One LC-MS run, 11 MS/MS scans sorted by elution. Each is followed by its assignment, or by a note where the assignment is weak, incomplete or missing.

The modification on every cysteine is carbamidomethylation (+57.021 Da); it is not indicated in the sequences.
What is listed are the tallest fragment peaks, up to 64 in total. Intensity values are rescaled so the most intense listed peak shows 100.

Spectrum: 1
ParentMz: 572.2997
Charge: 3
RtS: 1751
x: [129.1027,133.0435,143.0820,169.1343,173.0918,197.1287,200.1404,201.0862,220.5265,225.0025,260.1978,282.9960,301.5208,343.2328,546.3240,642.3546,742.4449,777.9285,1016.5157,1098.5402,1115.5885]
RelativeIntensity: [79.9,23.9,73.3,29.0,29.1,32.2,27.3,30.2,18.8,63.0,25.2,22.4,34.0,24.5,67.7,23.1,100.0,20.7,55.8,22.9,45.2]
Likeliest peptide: AAEEAKVNCPVSQALK (0.90)
Calculated monoisotopic mass: 1713.8720 Da; Bonds covered: 6 of 15; Organism: Streptomyces peucetius
Fragment annotation: 260.20 [y2] | 546.32 [y5] | 742.44 [y7] | 1016.52 [y9] | 1115.59 [y10] | 143.08 [b2] | 129.10 [y1-H2O] | 169.13 [internal PV-CO] | 173.09 [internal AE-CO] | 197.13 [internal PV] | 200.14 [internal AK] | 201.09 [internal AE] | 133.04 [imm. C(cam)]

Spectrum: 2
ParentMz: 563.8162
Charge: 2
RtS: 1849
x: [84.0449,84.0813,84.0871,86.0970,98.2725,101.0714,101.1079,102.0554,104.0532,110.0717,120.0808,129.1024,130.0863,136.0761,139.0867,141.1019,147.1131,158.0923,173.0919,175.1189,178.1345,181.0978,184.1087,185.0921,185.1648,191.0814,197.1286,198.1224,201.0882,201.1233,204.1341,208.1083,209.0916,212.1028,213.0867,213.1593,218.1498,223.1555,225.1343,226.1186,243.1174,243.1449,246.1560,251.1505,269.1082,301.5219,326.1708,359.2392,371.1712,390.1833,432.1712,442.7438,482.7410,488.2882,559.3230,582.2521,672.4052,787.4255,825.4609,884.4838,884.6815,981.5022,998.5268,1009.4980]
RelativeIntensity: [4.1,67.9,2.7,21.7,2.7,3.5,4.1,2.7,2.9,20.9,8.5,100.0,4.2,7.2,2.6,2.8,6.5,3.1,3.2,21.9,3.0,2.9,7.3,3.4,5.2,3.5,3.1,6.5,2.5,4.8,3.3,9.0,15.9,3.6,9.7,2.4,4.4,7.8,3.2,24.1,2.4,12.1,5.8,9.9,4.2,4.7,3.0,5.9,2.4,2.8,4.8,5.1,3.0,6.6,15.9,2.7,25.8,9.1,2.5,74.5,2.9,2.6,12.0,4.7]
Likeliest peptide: KNPDIAELAR (0.99)
Calculated monoisotopic mass: 1125.6142 Da; Bonds covered: 9 of 9; Organism: Streptomyces peucetius
Fragment annotation: 175.12 [y1] | 246.16 [y2] | 359.24 [y3] | 488.29 [y4] | 559.32 [y5] | 672.41 [y6] | 787.43 [y7] | 884.48 [y8] | 442.74 [y8++] | 998.53 [y9] | 243.14 [b2] | 158.09 [y1-NH3] | 981.50 [y9-NH3] | 225.13 [b2-H2O] | 226.12 [b2-NH3] | 101.11 [a1] | 326.17 [internal PDI] | 84.04 [imm. E-H2O] | 84.08 [imm. K-NH3] | 86.10 [imm. L/I] | 102.06 [imm. E]

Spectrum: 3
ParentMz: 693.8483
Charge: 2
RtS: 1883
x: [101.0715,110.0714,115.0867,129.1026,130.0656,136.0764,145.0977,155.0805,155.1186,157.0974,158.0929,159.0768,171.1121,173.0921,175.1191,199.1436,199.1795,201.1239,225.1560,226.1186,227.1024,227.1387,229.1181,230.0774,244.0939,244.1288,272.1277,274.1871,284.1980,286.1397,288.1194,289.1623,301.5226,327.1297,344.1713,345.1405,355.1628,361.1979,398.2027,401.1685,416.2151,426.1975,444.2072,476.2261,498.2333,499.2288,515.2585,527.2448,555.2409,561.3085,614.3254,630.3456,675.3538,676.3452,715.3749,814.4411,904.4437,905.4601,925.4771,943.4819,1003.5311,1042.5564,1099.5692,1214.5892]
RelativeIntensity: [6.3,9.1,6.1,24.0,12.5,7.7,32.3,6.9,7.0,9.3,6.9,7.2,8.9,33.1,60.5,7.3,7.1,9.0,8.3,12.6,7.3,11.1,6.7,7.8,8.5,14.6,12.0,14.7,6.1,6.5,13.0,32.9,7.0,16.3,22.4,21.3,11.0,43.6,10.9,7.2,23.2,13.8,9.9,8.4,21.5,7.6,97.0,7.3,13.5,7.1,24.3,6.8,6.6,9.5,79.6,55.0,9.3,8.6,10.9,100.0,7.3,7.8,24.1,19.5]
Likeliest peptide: TADGVEVTVPENR (0.99)
Calculated monoisotopic mass: 1385.6787 Da; Bonds covered: 10 of 12
Fragment annotation: 175.12 [y1] | 289.16 [y2] | 515.26 [y4] | 614.33 [y5] | 715.37 [y6] | 814.44 [y7] | 943.48 [y8] | 1042.56 [y9] | 1099.57 [y10] | 1214.59 [y11] | 173.09 [b2] | 288.12 [b3] | 345.14 [b4] | 444.21 [b5] | 158.09 [y1-NH3] | 498.23 [y4-NH3] | 925.48 [y8-H2O] | 155.08 [b2-H2O] | 327.13 [b4-H2O] | 426.20 [b5-H2O] | 555.24 [b6-H2O] | 145.10 [a2] | 416.22 [a5] | 129.10 [internal GV-CO] | 157.10 [internal GV] | 201.12 [internal VT] | 227.10 [internal PE] | 229.12 [internal VE] | 244.09 [internal EN] | 286.14 [internal GVE] | 401.17 [internal DGVE]

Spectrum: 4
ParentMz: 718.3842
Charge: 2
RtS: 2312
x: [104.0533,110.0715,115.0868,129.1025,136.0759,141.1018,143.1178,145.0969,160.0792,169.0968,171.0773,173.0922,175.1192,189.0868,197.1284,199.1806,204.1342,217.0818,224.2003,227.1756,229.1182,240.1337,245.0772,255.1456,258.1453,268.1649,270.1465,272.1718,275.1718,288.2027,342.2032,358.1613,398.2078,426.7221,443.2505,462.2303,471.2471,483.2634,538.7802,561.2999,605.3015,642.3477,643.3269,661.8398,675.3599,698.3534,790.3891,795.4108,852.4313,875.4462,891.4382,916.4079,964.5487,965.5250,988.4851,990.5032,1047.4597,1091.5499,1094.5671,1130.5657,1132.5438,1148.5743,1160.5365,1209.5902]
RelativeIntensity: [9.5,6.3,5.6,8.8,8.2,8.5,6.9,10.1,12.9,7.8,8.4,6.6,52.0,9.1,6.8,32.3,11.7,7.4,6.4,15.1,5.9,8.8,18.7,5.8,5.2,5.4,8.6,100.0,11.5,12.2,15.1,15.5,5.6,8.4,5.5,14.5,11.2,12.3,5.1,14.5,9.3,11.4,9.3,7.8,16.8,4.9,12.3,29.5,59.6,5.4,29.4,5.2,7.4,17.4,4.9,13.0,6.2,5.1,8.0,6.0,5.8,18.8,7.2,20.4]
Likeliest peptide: LLDELGPHVTADR (0.99)
Calculated monoisotopic mass: 1434.7467 Da; Bonds covered: 10 of 12
Fragment annotation: 175.12 [y1] | 462.23 [y4] | 561.30 [y5] | 698.35 [y6] | 795.41 [y7] | 398.21 [y7++] | 852.43 [y8] | 426.72 [y8++] | 965.53 [y9] | 483.26 [y9++] | 1094.57 [y10] | 1209.59 [y11] | 605.30 [y11++] | 661.84 [y12++] | 227.18 [b2] | 342.20 [b3] | 471.25 [b4] | 538.78 [y10-H2O++] | 199.18 [a2] | 443.25 [a4] | 145.10 [internal TA-CO] | 173.09 [internal TA] | 217.08 [internal DE-CO] | 229.12 [internal LD] | 245.08 [internal DE] | 268.16 [internal LGP] | 358.16 [internal LDE] | 110.07 [imm. H]

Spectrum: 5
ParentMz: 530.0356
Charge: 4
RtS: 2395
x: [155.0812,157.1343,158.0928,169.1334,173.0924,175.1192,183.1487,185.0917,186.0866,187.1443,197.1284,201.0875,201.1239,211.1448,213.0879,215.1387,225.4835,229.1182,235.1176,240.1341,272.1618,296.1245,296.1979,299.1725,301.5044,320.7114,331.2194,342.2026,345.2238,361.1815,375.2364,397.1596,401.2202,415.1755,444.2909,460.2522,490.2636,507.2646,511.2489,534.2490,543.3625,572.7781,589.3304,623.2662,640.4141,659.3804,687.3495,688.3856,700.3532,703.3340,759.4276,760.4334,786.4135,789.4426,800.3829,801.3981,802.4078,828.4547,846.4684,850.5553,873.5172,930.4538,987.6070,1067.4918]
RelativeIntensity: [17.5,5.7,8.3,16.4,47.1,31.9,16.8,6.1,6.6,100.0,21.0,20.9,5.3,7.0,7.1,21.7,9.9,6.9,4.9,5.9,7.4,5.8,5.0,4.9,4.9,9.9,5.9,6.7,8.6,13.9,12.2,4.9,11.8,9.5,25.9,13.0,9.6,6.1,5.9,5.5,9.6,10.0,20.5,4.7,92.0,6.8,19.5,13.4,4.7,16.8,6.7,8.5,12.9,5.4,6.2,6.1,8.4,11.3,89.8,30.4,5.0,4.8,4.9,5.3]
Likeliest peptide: AEETTLAHNYHPLPVVVAR (0.90)
Calculated monoisotopic mass: 2116.1065 Da; Bonds covered: 8 of 18; Organism: Streptomyces peucetius
Fragment annotation: 175.12 [y1] | 345.22 [y3] | 444.29 [y4] | 543.36 [y5] | 640.41 [y6] | 320.71 [y6++] | 850.56 [y8] | 987.61 [y9] | 201.09 [b2] | 158.09 [y1-NH3] | 173.09 [a2] | 296.20 [internal PVV] | 415.18 [internal HNY]
Apparently also in the isolation window: TIGTVVDSIR (2+), giving 215.14 [b2] | 272.16 [b3] | 375.24 [y3] | 490.26 [y4] | 589.33 [y5] | 789.44 [y7] | 846.47 [y8]

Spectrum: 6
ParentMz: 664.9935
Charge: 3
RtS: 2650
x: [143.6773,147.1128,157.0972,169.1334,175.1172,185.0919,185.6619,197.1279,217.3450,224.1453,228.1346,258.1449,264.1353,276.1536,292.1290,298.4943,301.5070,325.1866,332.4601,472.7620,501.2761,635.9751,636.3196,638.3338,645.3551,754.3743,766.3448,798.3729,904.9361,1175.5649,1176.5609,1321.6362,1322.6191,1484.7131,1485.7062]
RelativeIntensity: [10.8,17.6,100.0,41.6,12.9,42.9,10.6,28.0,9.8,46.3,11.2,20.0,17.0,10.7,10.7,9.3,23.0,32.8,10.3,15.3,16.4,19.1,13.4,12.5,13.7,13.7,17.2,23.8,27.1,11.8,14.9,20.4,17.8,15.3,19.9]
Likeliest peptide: SPPVQYFDDVARENVEK (0.90)
Calculated monoisotopic mass: 1991.9589 Da; Bonds covered: 6 of 16
Fragment annotation: 147.11 [y1] | 276.15 [y2] | 472.76 [y8++] | 1321.64 [y11] | 1484.71 [y12] | 904.94 [y15++] | 185.09 [b2] | 258.14 [y2-H2O] | 798.37 [y13-NH3++] | 264.14 [b3-H2O] | 157.10 [a2] | 169.13 [internal PV-CO] | 197.13 [internal PV] | 228.13 [internal VQ] | 292.13 [internal QY] | 325.19 [internal PVQ] | 1485.71 [y12 iso1]

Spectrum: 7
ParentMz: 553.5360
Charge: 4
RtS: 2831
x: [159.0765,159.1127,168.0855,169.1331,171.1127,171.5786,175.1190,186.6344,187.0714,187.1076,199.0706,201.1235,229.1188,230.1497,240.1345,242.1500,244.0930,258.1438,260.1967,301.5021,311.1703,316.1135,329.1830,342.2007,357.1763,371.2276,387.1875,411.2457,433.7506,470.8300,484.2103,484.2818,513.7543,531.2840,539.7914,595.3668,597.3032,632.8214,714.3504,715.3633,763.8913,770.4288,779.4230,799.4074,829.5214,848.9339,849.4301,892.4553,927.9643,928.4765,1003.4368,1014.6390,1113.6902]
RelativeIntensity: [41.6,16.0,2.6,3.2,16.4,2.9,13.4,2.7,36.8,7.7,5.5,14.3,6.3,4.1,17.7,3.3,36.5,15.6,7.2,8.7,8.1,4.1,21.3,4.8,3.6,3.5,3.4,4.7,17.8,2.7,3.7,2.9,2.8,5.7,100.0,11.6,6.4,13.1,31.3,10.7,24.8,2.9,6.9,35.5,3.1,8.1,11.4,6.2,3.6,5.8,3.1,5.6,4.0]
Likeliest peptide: DAGIASVAVYADPDRDALHVR (0.99)
Calculated monoisotopic mass: 2210.1080 Da; Bonds covered: 15 of 20; Organism: Streptomyces peucetius
Fragment annotation: 175.12 [y1] | 411.25 [y3] | 595.37 [y5] | 433.75 [y7++] | 539.79 [y9++] | 597.30 [y10++] | 632.82 [y11++] | 714.35 [y12++] | 763.89 [y13++] | 799.41 [y14++] | 848.93 [y15++] | 892.46 [y16++] | 187.07 [b2] | 244.09 [b3] | 357.18 [b4] | 159.08 [a2] | 329.18 [a4] | 159.11 [internal SV-CO] | 171.11 [internal GI] | 187.11 [internal SV] | 240.13 [internal ASV-H2O] | 242.15 [internal AGI] | 258.14 [internal ASV] | 371.23 [internal IASV] | 849.43 [y15++ iso1]

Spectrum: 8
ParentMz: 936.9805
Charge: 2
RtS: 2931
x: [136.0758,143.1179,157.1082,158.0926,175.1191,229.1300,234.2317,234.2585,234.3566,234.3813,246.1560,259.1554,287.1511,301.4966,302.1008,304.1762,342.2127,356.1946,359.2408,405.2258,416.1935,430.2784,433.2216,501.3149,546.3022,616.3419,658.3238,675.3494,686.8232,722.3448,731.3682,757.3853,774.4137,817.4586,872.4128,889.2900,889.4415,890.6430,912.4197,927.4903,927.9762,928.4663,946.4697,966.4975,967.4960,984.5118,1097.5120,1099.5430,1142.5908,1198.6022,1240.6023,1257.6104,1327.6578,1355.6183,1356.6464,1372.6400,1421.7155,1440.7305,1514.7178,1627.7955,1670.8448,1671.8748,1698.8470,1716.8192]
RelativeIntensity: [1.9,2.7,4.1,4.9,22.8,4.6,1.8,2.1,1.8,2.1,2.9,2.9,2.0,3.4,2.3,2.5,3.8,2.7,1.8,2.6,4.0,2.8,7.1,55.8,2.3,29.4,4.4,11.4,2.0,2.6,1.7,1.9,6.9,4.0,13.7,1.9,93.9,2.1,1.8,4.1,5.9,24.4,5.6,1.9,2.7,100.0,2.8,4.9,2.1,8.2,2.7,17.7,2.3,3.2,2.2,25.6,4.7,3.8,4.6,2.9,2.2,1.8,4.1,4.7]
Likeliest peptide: RFELEVDGPVDDAALAR (0.99)
Calculated monoisotopic mass: 1871.9377 Da; Bonds covered: 14 of 16; Organism: Streptomyces peucetius
Fragment annotation: 175.12 [y1] | 246.16 [y2] | 359.24 [y3] | 430.28 [y4] | 501.31 [y5] | 616.34 [y6] | 731.37 [y7] | 927.49 [y9] | 984.51 [y10] | 1099.54 [y11] | 1198.60 [y12] | 1327.66 [y13] | 1440.73 [y14] | 304.18 [b2] | 433.22 [b3] | 546.30 [b4] | 675.35 [b5] | 774.41 [b6] | 889.44 [b7] | 946.47 [b8] | 1142.59 [b10] | 1257.61 [b11] | 1372.64 [b12] | 686.82 [b12++] | 722.34 [b13++] | 1514.72 [b14] | 1627.80 [b15] | 1698.85 [b16] | 157.11 [y1-H2O] | 158.09 [y1-NH3] | 229.13 [y2-NH3] | 342.21 [y3-NH3] | 966.50 [y10-H2O] | 967.50 [y10-NH3] | 287.15 [b2-NH3] | 416.19 [b3-NH3] | 658.32 [b5-NH3] | 757.39 [b6-NH3] | 872.41 [b7-NH3] | 1355.62 [b12-NH3] | 405.23 [a3] | 1670.84 [a16] | 927.98 [p-H2O++] | 928.47 [p-NH3++] | 302.10 [internal DDA]

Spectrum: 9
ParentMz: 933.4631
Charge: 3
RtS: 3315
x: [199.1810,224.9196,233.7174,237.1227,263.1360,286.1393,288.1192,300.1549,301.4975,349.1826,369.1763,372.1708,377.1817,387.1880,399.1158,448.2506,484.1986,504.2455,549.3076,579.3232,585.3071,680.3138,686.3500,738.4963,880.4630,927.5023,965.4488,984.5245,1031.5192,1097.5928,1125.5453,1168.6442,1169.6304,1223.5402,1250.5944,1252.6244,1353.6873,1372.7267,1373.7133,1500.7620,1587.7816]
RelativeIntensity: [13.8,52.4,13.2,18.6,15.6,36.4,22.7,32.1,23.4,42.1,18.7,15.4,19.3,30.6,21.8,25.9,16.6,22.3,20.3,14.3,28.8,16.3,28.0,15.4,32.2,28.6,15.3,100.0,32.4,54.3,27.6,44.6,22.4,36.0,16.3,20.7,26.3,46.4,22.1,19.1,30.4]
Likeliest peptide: VADTYSTGSDLTSQGFALGGALTHVSSR (0.90)
Calculated monoisotopic mass: 2797.3519 Da; Bonds covered: 12 of 27
Fragment annotation: 349.18 [y3] | 448.25 [y4] | 585.31 [y5] | 686.35 [y6] | 927.50 [y9] | 984.52 [y10] | 1097.59 [y11] | 549.31 [y11++] | 1168.64 [y12] | 1372.73 [y14] | 1500.76 [y15] | 286.14 [b3] | 387.19 [b4] | 369.18 [b4-H2O] | 288.12 [internal ADT]

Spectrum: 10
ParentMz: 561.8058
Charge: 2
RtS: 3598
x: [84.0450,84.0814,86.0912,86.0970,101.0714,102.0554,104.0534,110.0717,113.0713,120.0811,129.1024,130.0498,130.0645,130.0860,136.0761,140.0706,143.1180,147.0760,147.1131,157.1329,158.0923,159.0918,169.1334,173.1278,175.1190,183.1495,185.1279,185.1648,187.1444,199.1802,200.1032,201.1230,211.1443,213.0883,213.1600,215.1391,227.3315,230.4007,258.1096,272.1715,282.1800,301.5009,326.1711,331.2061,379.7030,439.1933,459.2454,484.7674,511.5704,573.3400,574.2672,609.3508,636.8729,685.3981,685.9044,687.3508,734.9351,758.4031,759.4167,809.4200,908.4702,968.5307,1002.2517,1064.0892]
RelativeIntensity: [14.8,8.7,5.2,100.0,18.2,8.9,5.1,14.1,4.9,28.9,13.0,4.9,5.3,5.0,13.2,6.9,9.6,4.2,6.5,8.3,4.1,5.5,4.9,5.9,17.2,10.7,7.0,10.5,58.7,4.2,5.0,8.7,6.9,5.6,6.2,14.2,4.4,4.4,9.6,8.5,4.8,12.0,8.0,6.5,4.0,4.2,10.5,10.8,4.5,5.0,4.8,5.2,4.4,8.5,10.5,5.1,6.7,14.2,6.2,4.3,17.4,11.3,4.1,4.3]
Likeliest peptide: TLVREDHPR (0.80); else other (0.20)
Fragment annotation: 175.12 [y1] | 272.17 [y2] | 908.47 [y7] | 215.14 [b2] | 158.09 [y1-NH3] | 187.14 [a2] | 84.05 [imm. E-H2O] | 86.10 [imm. L/I] | 102.06 [imm. E] | 110.07 [imm. H]

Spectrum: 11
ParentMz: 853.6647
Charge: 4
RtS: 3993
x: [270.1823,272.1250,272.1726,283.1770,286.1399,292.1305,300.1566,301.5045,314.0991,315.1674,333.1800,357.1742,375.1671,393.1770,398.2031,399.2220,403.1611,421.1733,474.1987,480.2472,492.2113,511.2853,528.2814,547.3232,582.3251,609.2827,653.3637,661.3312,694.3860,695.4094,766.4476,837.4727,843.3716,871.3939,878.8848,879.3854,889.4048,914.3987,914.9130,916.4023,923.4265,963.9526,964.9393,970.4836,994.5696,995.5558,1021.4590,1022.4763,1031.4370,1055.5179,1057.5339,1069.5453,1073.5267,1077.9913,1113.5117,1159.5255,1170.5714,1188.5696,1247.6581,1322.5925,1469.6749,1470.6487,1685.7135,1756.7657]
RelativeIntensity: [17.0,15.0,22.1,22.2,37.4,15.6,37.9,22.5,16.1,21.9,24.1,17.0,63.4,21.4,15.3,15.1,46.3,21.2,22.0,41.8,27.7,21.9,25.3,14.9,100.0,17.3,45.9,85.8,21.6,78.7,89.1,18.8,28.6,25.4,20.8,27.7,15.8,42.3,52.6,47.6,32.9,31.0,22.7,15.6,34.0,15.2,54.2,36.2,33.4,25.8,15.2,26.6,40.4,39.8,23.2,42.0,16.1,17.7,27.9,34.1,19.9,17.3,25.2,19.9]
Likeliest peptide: EAGYAPGKDIALALDVAASEFYKDGSYEFEGK (0.99)
Calculated monoisotopic mass: 3410.6194 Da; Bonds covered: 19 of 31; Organism: Streptomyces peucetius
Fragment annotation: 333.18 [y3] | 480.25 [y4] | 609.28 [y5] | 916.40 [y8] | 1031.44 [y9] | 1159.53 [y10] | 1322.59 [y11] | 1469.67 [y12] | 1685.71 [y14] | 843.37 [y14++] | 1756.77 [y15] | 878.88 [y15++] | 914.40 [y16++] | 963.95 [y17++] | 1021.46 [y18++] | 1077.99 [y19++] | 1113.51 [y20++] | 421.17 [b4] | 492.21 [b5] | 889.40 [b9] | 1073.53 [b11] | 315.17 [y3-H2O] | 403.16 [b4-H2O] | 474.20 [b5-H2O] | 871.39 [b9-H2O] | 1055.52 [b11-H2O] | 393.18 [a4] | 283.18 [internal PGK] | 286.14 [internal DVA] | 292.13 [internal AGY] | 300.16 [internal DIA] | 357.17 [internal DVAA] | 398.20 [internal PGKD] | 399.22 [internal ALDV] | 511.29 [internal PGKDI] | 582.33 [internal PGKDIA] | 879.39 [y15++ iso1]

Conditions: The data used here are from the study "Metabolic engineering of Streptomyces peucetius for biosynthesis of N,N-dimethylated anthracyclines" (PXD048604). The biological material was derived from Streptomyces peucetius subsp. caesius. Digestion protease: trypsin. For these measurements the instrument was Q Exactive HF and fragmentation was done by HCD.